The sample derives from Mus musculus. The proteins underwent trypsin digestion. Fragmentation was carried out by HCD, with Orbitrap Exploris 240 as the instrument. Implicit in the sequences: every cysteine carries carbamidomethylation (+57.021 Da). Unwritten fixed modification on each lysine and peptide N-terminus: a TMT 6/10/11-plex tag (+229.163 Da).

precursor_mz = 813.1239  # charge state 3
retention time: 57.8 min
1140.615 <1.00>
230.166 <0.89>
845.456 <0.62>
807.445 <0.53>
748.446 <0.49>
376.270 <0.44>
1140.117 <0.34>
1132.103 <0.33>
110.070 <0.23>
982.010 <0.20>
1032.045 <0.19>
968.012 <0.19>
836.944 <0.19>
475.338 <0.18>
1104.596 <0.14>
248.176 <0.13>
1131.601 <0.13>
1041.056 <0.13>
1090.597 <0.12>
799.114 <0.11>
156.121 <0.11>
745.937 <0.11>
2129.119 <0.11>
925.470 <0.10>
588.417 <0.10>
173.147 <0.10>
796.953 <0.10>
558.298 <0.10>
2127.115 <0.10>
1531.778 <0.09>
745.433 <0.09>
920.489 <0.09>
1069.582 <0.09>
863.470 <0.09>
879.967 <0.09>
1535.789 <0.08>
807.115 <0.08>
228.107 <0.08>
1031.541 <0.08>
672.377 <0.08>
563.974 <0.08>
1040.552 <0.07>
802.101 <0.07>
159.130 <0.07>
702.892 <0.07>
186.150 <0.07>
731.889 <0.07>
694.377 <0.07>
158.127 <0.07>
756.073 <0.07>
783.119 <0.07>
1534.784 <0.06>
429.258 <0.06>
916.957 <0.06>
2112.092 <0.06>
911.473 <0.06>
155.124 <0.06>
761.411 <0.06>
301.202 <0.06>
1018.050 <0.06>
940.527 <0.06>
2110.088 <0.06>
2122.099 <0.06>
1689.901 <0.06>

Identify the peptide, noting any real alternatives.
AGAEREFKGLGDCLVK, high

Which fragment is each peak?
230.166 = intact tag; 845.456 = b12^2; 807.445 = prec-17^3; 748.446 = y4; 376.270 = y1; 982.010 = b14^2; 1032.045 = y14-17^2; 836.944 = b12-17^2; 475.338 = y2; 1090.597 = y8; 925.470 = b13^2; 588.417 = y3; 558.298 = b4; 920.489 = y6; 863.470 = y5; 807.115 = prec-18^3; 1031.541 = b15^2; 702.892 = b9^2; 694.377 = b9-17^2; 429.258 = b3; 916.957 = b13-17^2; 301.202 = b1; 940.527 = y12^2; 1689.901 = b12